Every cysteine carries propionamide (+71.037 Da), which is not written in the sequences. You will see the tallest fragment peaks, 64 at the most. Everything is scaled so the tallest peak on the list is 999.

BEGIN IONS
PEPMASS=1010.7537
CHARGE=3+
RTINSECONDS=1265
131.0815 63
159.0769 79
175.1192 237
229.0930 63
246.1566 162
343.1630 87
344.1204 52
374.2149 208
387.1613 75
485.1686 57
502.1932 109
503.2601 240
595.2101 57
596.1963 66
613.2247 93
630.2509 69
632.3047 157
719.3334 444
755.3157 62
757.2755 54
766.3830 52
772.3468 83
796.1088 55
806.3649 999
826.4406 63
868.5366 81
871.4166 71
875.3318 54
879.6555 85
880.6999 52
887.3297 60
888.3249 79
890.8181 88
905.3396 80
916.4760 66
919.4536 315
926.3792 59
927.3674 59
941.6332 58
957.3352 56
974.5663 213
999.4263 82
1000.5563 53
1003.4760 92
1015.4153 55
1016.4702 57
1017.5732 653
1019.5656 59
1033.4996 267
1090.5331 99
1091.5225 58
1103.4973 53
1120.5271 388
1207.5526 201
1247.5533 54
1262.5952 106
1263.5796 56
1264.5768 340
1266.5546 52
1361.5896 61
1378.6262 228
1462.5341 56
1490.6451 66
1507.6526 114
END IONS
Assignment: SANNDQSGMGAGAGTGM[Oxidation]ENGSSNLSSEEQAR
Reliability: very high
Mods: oxidation on M17 | Chemical formula: C113H184N40O54S2 | Precursor mass error: +2.3 ppm | Share of listed intensity explained: 67% | Cleavages seen: 20 of 30 | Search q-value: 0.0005 | Neutral mass: 3029.239 Da
Fragment annotation: 131.0815 a2, 159.0769 b2, 175.1192 y1, 229.0930 int. NN, 246.1566 y2, 344.1204 int. NND, 374.2149 y3, 387.1613 b4, 485.1686 b5-NH3, 502.1932 b5, 503.2601 y4, 613.2247 b6-NH3, 630.2509 b6, 632.3047 y5, 719.3334 y6, 757.2755 b8-NH3, 806.3649 y7, 887.3297 b9-H2O, 888.3249 b9-NH3, 905.3396 b9, 919.4536 y8, 926.3792 y18-H2O²⁺, 999.4263 y20²⁺, 1016.4702 y9-NH3, 1033.4996 y9, 1103.4973 y10-NH3, 1120.5271 y10, 1207.5526 y11, 1247.5533 y12-NH3, 1264.5768 y12, 1361.5896 y13-NH3, 1378.6262 y13, 1490.6451 y14-NH3, 1507.6526 y14

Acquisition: Enzyme used for proteolysis: trypsin. Spectra from Q Exactive.